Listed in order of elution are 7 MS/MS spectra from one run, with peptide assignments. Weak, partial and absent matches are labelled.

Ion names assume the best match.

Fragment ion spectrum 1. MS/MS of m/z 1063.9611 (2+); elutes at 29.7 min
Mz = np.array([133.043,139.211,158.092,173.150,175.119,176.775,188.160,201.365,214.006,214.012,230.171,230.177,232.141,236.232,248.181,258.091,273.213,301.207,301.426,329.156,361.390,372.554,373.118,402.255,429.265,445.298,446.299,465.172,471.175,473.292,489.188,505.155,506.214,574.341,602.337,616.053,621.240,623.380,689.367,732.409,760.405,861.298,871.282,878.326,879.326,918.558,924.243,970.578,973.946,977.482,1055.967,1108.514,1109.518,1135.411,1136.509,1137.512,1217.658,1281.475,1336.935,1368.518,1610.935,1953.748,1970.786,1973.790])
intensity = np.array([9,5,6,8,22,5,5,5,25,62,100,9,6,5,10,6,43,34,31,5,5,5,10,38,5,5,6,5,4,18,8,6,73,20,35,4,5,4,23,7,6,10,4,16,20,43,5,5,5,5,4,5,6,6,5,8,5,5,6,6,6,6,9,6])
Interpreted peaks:
133.043	C(cam) immonium
158.092	y1-17
175.119	y1
230.171	intact tag
232.141	y2
258.091	PC(cam) internal
273.213	a1
301.207	b1
329.156	y3-17
373.118	PC(cam)D internal
402.255	b2
445.298	a3
473.292	b3
489.188	y4-17
506.214	y4
574.341	a4
602.337	b4
621.240	y5
689.367	b5
732.409	a6
760.405	b6
861.298	y7-17
878.326	y7
1108.514	a9
1109.518	a9 13C
1136.509	b9
Potential peptides:
1. (tmt)-ATAESASEC(cam)LPC(cam)DC(cam)NGR - high, 99%
Theoretical neutral mass: 2125.9030 Da | Mass error: +2.2 ppm

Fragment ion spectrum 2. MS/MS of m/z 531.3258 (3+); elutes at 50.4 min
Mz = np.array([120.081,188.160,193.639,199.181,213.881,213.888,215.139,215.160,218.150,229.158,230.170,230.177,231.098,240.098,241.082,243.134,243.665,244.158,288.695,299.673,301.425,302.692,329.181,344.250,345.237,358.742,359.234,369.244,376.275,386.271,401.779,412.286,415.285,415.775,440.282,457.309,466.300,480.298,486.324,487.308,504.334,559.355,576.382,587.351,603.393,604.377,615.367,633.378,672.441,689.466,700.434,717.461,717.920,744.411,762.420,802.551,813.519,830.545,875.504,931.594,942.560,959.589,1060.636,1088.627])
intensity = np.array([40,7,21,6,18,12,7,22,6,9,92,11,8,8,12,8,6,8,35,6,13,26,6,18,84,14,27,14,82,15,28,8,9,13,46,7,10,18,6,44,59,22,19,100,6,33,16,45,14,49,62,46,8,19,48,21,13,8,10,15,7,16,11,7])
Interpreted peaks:
120.081	F immonium
193.639	b1(2+)
215.139	IE-28 internal
229.158	b2(2+)
230.170	intact tag
243.134	IE internal
244.158	y2-17(2+)
302.692	b3(2+)
359.234	b4(2+)
376.275	y1
386.271	b1
415.775	b5(2+)
440.282	b2-17
457.309	b2
480.298	b6(2+)
486.324	y2-18
487.308	y2-17
504.334	y2
576.382	a3
587.351	b3-17
604.377	b3
615.367	y3-18
633.378	y3
689.466	a4
700.434	b4-17
717.461	b4
744.411	y4-18
762.420	y4
802.551	a5
813.519	b5-17
830.545	b5
875.504	y5
931.594	a6
942.560	b6-17
959.589	b6
1060.636	a7
1088.627	b7
Potential peptides:
1. (tmt)-RAFLIEEQK(tmt) - high, 99%
Theoretical neutral mass: 1590.9499 Da | Mass error: +3.5 ppm

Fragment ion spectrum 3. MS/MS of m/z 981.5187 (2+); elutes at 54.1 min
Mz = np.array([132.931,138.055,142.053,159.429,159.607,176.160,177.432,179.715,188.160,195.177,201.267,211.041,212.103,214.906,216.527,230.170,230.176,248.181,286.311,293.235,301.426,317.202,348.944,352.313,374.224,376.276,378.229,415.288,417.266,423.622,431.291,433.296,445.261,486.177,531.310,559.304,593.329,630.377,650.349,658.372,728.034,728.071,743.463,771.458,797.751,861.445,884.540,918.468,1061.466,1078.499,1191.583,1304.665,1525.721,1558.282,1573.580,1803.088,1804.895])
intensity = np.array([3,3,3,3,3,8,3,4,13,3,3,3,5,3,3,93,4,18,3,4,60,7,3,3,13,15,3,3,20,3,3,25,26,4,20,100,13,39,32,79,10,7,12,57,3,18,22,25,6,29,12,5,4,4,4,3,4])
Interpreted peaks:
212.103	PN internal
230.170	intact tag
317.202	b1
374.224	b2
376.276	y1
415.288	y2-18
417.266	a3
433.296	y2
445.261	b3
486.177	PNGC(cam)G internal
531.310	a4
559.304	b4
593.329	y3
630.377	a5
650.349	y4
658.372	b5
743.463	a6
771.458	b6
861.445	y6
884.540	b7
918.468	y7
1061.466	y8-17
1078.499	y8
1191.583	y9
1304.665	y10
Potential peptides:
1. (tmt)-SGANVLIC(cam)GPNGC(cam)GK(tmt) - high, 99%
Theoretical neutral mass: 1961.0228 Da | Mass error: +0.0 ppm

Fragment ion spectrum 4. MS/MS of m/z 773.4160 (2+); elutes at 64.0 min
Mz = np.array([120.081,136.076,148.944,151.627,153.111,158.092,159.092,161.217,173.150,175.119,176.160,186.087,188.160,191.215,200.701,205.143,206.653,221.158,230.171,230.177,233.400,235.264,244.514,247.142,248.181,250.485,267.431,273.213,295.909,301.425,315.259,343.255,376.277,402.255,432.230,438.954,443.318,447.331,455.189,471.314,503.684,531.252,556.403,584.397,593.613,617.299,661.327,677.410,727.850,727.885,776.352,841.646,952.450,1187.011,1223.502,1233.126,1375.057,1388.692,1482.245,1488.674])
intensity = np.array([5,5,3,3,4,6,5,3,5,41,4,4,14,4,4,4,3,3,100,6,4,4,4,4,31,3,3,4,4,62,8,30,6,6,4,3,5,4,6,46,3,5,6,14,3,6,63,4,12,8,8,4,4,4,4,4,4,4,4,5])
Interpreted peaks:
158.092	y1-17
159.092	W immonium
175.119	y1
230.171	intact tag
315.259	a1
343.255	b1
443.318	a2
471.314	b2
556.403	a3
584.397	b3
661.327	y6
776.352	y7
Potential peptides:
1. (tmt)-LQIWDTAGQER - very low, 30%
2. (tmt)-LQLWDTAGQER - very low, 30%
3. (tmt)-IQIWDTAGQER - very low, 10%
4. anything else - very low, 30%
I/L variants: identical fragment masses.

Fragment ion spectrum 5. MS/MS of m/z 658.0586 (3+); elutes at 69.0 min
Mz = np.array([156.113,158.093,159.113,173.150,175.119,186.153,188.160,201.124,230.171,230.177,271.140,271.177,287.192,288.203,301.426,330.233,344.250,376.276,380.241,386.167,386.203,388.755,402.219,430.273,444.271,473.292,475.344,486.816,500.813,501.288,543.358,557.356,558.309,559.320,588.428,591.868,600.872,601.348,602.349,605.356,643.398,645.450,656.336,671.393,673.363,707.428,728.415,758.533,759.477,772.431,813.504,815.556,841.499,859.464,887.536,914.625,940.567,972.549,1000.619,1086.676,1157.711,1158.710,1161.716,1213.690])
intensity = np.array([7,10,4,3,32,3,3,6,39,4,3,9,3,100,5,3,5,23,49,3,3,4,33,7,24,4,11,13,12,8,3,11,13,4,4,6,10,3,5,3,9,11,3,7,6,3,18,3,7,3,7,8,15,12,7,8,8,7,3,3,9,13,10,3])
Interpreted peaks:
158.093	y1-17
175.119	y1
201.124	LS internal
230.171	intact tag
271.140	VNG internal
271.177	y2-17
288.203	y2
380.241	b3(2+)
386.167	NGVD internal
386.203	y3-17
444.271	b4(2+)
500.813	b5(2+)
557.356	b6(2+)
559.320	y5
591.868	b7-18(2+)
600.872	b7(2+)
656.336	y6-17
673.363	y6
707.428	b9(2+)
759.477	b3
772.431	y7
859.464	y8
887.536	b4
972.549	y9
1000.619	b5
1213.690	y11
Potential peptides:
1. (tmt)-K(tmt)GDQILSVNGVDLR - high, 99%
Theoretical neutral mass: 1971.1519 Da | Mass error: +1.1 ppm

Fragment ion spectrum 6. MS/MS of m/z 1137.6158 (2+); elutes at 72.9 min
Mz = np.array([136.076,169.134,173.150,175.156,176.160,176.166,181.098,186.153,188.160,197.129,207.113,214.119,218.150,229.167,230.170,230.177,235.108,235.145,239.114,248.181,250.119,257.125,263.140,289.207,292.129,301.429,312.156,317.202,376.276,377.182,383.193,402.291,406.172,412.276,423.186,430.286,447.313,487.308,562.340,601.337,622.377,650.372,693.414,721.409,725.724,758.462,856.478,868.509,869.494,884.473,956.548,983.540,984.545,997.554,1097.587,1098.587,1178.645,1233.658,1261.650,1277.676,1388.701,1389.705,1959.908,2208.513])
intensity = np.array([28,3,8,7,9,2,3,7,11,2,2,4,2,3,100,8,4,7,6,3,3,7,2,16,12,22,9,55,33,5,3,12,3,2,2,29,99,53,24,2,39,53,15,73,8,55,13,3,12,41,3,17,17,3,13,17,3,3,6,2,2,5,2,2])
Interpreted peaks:
136.076	Y immonium
169.134	PV-28 internal
197.129	PV internal
207.113	YA-28 internal
214.119	VN internal
230.170	intact tag
235.108	YA internal
235.145	YV-28 internal
257.125	QQ internal
263.140	YV internal
289.207	a1
292.129	YQ internal
312.156	PVD internal
317.202	b1
376.276	y1
377.182	YVN internal
383.193	PVDA internal
402.291	a2
406.172	NYQ internal
412.276	b2-18
430.286	b2
447.313	y2
487.308	b3
562.340	y3
622.377	a4
650.372	b4
693.414	a5
721.409	b5
758.462	y5
856.478	a6
868.509	y6-18
869.494	y6-17
884.473	b6
983.540	b7
984.545	b7 13C
997.554	y7-17
1097.587	b8
1098.587	b8 13C
1388.701	b10
Potential peptides:
1. (tmt)-SLGYAYVNYQQPVDAK(tmt) - high, 99%
Theoretical neutral mass: 2273.2098 Da | Mass error: +3.2 ppm

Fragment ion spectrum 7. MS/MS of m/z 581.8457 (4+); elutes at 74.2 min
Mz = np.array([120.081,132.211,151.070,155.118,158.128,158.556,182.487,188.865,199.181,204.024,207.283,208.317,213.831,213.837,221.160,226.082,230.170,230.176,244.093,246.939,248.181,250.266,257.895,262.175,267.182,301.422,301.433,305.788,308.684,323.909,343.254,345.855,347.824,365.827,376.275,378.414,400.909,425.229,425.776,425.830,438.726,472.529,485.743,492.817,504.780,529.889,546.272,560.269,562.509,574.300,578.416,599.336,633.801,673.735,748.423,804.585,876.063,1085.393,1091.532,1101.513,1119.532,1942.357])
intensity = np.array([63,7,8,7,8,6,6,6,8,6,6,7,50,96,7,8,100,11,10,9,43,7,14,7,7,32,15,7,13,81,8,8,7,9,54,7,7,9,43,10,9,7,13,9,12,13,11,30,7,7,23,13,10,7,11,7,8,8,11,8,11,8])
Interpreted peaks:
120.081	F immonium
230.170	intact tag
308.684	b3(2+)
376.275	y1
438.726	b5(2+)
529.889	y5(2+)
560.269	b7(2+)
599.336	b3-17
633.801	b8(2+)
1091.532	a7
1101.513	b7-18
1119.532	b7
Potential peptides:
1. (tmt)-RTEMENEFVLIK(tmt)K(tmt) - low, 60%
2. anything else - low, 40%

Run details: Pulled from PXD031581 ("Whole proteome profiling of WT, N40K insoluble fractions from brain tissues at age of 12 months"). The specimen is from Mus musculus. Sample conditions: run type: fraction series; material: hippocampus; time: 12 months of age; extract: RIPA-insoluble fraction (8 M urea, 2% SDS); tmt mix: wild type and N40K transgenic; fraction: 15. The peptides come from proteins digested with trypsin. How were the spectra acquired? On Q Exactive HF, using HCD.